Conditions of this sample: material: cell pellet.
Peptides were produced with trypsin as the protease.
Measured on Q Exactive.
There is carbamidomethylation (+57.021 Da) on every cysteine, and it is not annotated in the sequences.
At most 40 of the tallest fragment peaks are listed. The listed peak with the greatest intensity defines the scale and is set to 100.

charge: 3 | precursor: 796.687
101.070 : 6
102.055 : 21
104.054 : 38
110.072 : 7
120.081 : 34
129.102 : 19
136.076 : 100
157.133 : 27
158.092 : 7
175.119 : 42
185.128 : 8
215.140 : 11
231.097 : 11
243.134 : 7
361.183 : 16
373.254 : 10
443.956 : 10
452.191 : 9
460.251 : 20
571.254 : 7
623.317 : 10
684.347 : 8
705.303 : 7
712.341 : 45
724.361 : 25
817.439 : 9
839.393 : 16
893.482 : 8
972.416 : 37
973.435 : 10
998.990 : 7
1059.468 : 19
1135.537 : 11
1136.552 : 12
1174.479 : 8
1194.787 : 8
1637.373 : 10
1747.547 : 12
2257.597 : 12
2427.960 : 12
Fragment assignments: 136.08 imm(Y), 712.34 b7, 175.12 y1, 104.05 imm(M), 972.42 b9, 120.08 imm(F), 724.36 y6, 102.06 imm(E), 460.25 y4, 1059.47 y9, 361.18 y3, 839.39 y7, 215.14 EL-CO internal, 623.32 y5, 452.19 b5, 1174.48 y10, 684.35 a7, 110.07 imm(H), 158.09 y1-NH3, 243.13 EL internal, 101.07 a2
Match: AGAHDFIMELEDGYDTYVGER
Confidence in the match: high, 99%
Other contenders: n/a
Molecular formula: C104H150N26O37S
Monoisotopic mass: 2387.0376 Da
Order not fixed by the main ion series: A1-D5, F6-I7, M8-E9, L10-E11, G13-Y14, G19-E20